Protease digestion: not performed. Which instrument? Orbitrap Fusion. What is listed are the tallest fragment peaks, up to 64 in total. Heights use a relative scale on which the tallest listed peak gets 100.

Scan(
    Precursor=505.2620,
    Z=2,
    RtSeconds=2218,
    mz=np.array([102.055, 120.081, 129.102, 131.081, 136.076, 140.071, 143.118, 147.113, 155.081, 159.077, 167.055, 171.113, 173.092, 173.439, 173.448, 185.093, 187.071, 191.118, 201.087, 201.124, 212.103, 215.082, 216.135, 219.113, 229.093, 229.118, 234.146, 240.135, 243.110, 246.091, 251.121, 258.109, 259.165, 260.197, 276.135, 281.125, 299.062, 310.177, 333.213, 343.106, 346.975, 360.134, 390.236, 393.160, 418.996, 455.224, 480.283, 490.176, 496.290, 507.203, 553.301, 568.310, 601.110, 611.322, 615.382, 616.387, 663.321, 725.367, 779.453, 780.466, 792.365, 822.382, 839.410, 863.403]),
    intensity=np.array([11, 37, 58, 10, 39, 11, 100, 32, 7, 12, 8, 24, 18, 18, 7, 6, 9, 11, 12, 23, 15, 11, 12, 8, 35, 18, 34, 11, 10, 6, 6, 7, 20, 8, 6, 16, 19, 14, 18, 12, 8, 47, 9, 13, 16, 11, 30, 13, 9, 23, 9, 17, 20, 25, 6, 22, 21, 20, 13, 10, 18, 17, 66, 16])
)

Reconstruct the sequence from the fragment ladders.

Precursor: m/z 505.2620; charge: 2+; neutral mass: 1008.509 Da.

y ions: C-terminus first, starting mass water plus a proton (19.018):
y1 147.113: +128.095 = K
y2 234.146: +87.033 = S
y3 333.213: +99.067 = V
y4 480.283: +147.070 = F
y5 611.322: +131.039 = M
y6 725.367: +114.045 = N
y7 839.410: +114.043 = N
Intact peptide (MH+) less the final y ion: 170.11 = a gap that fits A + V, or G + L/I (order open)

b series, reading in from the N-terminus, initial value a proton (1.007):
b2 171.113: +170.106 = a gap that fits A + V, or G + L/I (order open)
b? 863.403: +692.290 = unidentified residues
Spacing between the final b ion and MH+ minus water: 128.10 = K

Partial sequence: [170.106]NNMFVSK.

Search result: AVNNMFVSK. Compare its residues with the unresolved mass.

Gap 170.106 -> AV (170.106)
The peptide's calculated mass is 1008.506 Da.

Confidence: high, 99%
Fragment ions: 147.113 [y(1)], 234.146 [y(2)], 333.213 [y(3)], 480.283 [y(4)], 611.322 [y(5)], 725.367 [y(6)], 839.410 [y(7)], 171.113 [b(2)], 863.403 [b(8)], 129.102 [y(1)-H2O], 216.135 [y(2)-H2O], 822.382 [y(7)-NH3], 143.118 [a(2)], 360.134 [internal NNM], 393.160 [internal NMF], 507.203 [internal NNMF], 120.081 [imm. F]